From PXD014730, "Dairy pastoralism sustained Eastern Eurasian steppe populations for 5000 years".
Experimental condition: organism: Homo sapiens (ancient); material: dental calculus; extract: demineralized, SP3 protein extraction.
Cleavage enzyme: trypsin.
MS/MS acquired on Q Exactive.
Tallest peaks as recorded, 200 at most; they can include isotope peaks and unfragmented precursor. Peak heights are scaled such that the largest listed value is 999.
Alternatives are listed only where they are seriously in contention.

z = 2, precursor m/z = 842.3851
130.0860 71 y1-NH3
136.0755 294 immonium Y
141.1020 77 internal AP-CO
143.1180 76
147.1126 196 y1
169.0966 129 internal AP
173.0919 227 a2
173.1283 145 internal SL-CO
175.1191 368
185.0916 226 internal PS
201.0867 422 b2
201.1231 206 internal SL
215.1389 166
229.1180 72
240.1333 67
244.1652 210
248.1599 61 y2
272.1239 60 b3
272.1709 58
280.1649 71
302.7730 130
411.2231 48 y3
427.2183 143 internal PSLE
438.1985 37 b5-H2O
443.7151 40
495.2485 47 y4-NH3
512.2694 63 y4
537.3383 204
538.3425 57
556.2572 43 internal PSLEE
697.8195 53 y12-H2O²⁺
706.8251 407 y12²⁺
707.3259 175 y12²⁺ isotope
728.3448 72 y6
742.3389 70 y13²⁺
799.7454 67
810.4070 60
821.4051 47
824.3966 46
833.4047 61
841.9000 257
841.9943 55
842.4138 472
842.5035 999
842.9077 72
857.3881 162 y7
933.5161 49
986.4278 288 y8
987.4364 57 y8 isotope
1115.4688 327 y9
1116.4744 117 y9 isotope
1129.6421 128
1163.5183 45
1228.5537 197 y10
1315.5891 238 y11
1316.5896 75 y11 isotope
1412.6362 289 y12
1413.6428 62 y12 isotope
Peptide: AEAPSLEEQ[+0.9840]TDTYTK [99%]
Elemental formula: C71H110N16O31 | Calculated monoisotopic mass: 1682.7523 Da | Precursor error: +2.0 ppm | Matched intensity: 57% | Cleavages seen: 12 of 14 | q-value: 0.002 | Measured neutral mass: 1682.756 Da